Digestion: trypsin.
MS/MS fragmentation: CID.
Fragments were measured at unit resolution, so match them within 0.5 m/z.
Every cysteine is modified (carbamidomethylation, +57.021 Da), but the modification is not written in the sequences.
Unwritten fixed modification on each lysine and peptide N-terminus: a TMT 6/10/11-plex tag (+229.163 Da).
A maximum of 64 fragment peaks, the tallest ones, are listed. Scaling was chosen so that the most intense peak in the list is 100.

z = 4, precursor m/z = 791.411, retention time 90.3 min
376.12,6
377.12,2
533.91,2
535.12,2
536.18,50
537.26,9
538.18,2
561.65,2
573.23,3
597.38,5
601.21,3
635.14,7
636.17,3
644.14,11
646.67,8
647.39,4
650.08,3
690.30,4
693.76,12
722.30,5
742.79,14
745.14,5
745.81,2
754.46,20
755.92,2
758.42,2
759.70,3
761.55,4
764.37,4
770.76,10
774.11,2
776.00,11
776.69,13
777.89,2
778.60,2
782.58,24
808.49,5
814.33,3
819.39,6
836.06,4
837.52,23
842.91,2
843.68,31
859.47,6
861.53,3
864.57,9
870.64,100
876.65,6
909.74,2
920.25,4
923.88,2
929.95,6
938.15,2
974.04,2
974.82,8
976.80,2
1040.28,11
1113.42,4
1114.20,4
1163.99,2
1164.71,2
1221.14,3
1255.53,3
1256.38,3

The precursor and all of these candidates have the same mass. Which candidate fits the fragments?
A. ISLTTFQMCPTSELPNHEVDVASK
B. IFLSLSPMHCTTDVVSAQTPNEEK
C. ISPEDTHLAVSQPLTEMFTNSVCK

Option C.

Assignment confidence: near certain
Peaks accounted for:
y2	536.18
b12++	754.46
b17++	1040.28
y2 isotope	537.26
y3	635.14
y1	376.12
b14++	859.47
y4	722.30
b18++	1113.42
y3 isotope	636.17
b20++	1221.14
b19++	1163.99
y1 isotope	377.12